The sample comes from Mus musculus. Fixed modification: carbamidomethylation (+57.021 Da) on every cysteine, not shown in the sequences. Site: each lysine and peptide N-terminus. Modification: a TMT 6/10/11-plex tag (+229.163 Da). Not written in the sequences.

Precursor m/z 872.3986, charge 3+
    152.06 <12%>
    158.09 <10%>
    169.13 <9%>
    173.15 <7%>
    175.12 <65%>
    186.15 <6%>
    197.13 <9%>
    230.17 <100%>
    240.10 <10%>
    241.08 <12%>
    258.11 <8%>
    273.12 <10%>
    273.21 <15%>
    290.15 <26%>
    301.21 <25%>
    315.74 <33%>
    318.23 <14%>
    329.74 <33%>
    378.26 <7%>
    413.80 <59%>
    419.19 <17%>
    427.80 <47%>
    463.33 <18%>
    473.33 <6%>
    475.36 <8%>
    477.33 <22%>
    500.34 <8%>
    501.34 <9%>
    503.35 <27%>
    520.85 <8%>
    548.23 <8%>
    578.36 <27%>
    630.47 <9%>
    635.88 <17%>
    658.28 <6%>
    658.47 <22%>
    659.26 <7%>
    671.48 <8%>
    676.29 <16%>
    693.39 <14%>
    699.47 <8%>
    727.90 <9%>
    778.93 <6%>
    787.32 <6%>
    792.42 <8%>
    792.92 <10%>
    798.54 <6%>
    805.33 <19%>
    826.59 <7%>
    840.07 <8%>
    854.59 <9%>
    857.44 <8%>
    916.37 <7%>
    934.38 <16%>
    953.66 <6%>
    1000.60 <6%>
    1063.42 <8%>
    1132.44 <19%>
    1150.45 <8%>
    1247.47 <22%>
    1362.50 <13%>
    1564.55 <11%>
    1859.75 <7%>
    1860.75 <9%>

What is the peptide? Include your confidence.
AKPVVSDDDS(+79.97)EEEQEEDR [0.99]

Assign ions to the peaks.
y1+ at 175.12 | y2+ at 290.15 | y3+ at 419.19 | y4+ at 548.23 | y5+ at 676.29 | y6+ at 805.33 | y7+ at 934.38 | y8+ at 1063.42 | b1+ at 301.21 | b2+ at 658.47 | b2++ at 329.74 | b3++ at 378.26 | b4+ at 854.59 | b4++ at 427.80 | b5+ at 953.66 | b5++ at 477.33 | b6++ at 520.85 | b7++ at 578.36 | b8++ at 635.88 | b9++ at 693.39 | y1-NH3+ at 158.09 | y2-NH3+ at 273.12 | y5-H2O+ at 658.28 | y5-NH3+ at 659.26 | y6-H2O+ at 787.32 | y7-H2O+ at 916.37 | y9-H3PO4+ at 1132.44 | y10-H3PO4+ at 1247.47 | y11-H3PO4+ at 1362.50 | y13-H3PO4+ at 1564.55 | y16-H3PO4+ at 1859.75 | b10-H3PO4++ at 727.90 | b11-H3PO4++ at 792.42 | a1+ at 273.21 | a2+ at 630.47 | a4+ at 826.59 | internal PV-CO at 169.13 | internal PV at 197.13 | internal EQ-H2O at 240.10 | internal EQ at 258.11 | cleaved tag at 230.17 | b11-H3PO4++ 13C at 792.92 | y16-H3PO4+ 13C at 1860.75

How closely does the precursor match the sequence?
Using the theoretical m/z of 872.3969, one obtains an error of +1.9 ppm.

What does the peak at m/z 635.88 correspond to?
The identity of the m/z 635.88 peak is b8++: the first 8 residues (AKPVVSDD), charge 2+.

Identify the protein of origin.
SWI/SNF-related matrix-associated actin-dependent regulator of chromatin subfamily A member 4 (Smarca4, Q3TKT4), residues 1588 to 1605.